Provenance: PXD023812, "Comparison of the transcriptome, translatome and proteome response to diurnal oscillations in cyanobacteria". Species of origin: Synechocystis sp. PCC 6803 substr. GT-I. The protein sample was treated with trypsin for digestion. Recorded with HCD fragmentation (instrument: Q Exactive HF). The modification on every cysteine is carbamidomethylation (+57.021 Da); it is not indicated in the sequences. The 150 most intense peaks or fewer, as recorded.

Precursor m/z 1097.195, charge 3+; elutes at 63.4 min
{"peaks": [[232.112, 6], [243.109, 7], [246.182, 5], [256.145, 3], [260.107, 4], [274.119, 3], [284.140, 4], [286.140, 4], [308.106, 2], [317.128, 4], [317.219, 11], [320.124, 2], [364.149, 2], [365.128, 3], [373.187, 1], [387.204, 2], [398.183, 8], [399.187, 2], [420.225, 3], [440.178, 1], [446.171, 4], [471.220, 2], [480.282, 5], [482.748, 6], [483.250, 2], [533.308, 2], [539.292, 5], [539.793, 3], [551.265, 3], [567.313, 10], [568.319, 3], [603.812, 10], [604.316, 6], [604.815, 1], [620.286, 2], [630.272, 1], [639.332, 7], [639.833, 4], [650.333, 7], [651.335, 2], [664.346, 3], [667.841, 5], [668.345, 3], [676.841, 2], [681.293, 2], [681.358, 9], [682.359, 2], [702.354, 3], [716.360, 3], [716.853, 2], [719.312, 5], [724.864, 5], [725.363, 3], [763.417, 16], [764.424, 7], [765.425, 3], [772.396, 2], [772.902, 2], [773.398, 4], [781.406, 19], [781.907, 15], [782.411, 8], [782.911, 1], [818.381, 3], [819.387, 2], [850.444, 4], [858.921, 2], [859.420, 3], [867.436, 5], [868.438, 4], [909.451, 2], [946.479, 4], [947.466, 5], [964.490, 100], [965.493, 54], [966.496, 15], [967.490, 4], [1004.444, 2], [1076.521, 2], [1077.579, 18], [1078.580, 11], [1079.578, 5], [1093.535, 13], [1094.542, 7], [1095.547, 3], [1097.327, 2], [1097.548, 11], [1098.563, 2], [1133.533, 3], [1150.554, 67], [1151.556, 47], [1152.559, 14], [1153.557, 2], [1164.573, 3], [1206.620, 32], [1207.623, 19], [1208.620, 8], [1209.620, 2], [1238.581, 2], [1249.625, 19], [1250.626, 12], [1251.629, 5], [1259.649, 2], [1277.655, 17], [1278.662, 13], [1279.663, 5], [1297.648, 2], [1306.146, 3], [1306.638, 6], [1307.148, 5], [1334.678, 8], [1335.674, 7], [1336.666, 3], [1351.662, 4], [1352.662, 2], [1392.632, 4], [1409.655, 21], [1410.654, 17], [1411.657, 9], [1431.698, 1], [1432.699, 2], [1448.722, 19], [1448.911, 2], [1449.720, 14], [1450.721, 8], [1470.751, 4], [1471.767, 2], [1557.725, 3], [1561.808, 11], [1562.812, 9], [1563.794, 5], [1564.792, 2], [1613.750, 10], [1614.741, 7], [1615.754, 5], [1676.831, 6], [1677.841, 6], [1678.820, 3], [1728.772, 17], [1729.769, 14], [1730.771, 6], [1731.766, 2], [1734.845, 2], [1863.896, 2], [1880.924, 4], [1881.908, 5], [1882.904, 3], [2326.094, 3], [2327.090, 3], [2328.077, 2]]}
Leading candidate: LPPPQMVSNLEAGNIDGFCVGEPWNSYAVK [75%] / PLPPQMVSNLEAGNIDGFCVGEPWNSYAVK [20%]
Fragment annotation, assuming the first: 246.182 = y2, 317.219 = y3, 480.282 = y4, 567.313 = y5, 681.358 = y6, 867.436 = y7, 482.748 = y8²⁺, 1093.535 = y9, 1150.554 = y10, 1249.625 = y11, 1409.655 = y12, 1613.750 = y14, 1728.772 = y15, 533.308 = b5, 664.346 = b6, 763.417 = b7, 850.444 = b8, 964.490 = b9, 1077.579 = b10, 1206.620 = b11, 1277.655 = b12, 1334.678 = b13, 1448.722 = b14, 1561.808 = b15, 1676.831 = b16, 1880.924 = b18, 2326.094 = b22, 1133.533 = y10-NH3, 1392.632 = y12-NH3, 946.479 = b9-H2O, 947.466 = b9-NH3, 1259.649 = b12-H2O, 1431.698 = b14-NH3, 1863.896 = b18-NH3, 232.112 = int. QM-CO, 243.109 = int. AGN, 256.145 = int. PW-CO, 260.107 = int. QM, 284.140 = int. PW, 286.140 = int. IDG, 308.106 = int. FC, 317.128 = int. CVG, 320.124 = int. DGF, 365.128 = int. GFC, 398.183 = int. PWN, 420.225 = int. PPPQ, 446.171 = int. CVGE, 551.265 = int. PPPQM, 650.333 = int. PPPQMV, 719.312 = int. PWNSYA, 399.187 = int. PWN isotope, 483.250 = y8²⁺ isotope, 568.319 = y5 isotope, 651.335 = int. PPPQMV isotope, 682.359 = y6 isotope, 764.424 = b7 isotope, 765.425 = b7 2nd isotope, 868.438 = y7 isotope, 965.493 = b9 isotope, 966.496 = b9 2nd isotope, 1078.580 = b10 isotope, 1079.578 = b10 2nd isotope, 1094.542 = y9 isotope, 1095.547 = y9 2nd isotope, 1151.556 = y10 isotope, 1152.559 = y10 2nd isotope, 1153.557 = y10 3rd isotope, 1207.623 = b11 isotope, 1208.620 = b11 2nd isotope, 1209.620 = b11 3rd isotope, 1250.626 = y11 isotope, 1251.629 = y11 2nd isotope, 1278.662 = b12 isotope, 1279.663 = b12 2nd isotope, 1335.674 = b13 isotope, 1336.666 = b13 2nd isotope, 1410.654 = y12 isotope, 1411.657 = y12 2nd isotope, 1432.699 = b14-NH3 isotope, 1449.720 = b14 isotope, 1450.721 = b14 2nd isotope, 1562.812 = b15 isotope, 1614.741 = y14 isotope, 1615.754 = y14 2nd isotope, 1677.841 = b16 isotope, 1729.769 = y15 isotope, 1730.771 = y15 2nd isotope, 1731.766 = y15 3rd isotope, 2327.090 = b22 isotope, 2328.077 = b22 2nd isotope